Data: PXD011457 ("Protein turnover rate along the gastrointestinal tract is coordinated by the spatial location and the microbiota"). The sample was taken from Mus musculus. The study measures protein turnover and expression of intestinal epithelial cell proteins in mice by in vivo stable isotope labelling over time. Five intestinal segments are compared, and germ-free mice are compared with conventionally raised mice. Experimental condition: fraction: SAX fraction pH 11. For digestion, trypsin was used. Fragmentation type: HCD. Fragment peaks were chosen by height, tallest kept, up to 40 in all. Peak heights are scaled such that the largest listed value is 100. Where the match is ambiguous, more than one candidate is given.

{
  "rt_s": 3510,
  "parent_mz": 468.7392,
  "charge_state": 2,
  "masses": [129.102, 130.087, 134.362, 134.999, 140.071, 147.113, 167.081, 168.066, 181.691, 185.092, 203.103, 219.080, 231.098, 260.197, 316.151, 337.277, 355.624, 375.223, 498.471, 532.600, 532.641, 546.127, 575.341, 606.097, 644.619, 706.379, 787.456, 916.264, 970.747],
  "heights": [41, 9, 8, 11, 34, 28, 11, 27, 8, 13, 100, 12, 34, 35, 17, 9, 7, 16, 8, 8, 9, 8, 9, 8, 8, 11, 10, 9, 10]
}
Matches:
- TEMSLDLK | 99%
Mods: none
Chemical formula: C39H69N9O15S
Precursor error: +0.5 ppm
Bond coverage: 5 of 7
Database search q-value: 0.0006
Protein: Transport and Golgi organization protein 1 homolog (Mia3, Q8BI84)
Organism: Mus musculus
Neutral mass: 935.464 Da
Residues whose order the peaks leave open: T1-E2, S4-L5
Marked peaks: y1+ +K at 147.113, y2+ +L at 260.197, y3+ +D at 375.223, y5+ +SL at 575.341, y6+ +M at 706.379, b2+ +TE at 231.098, y1-H2O+ at 129.102, y1-NH3+ at 130.087, a2+ at 203.103, int(MS) at 219.080, int(SLD) at 316.151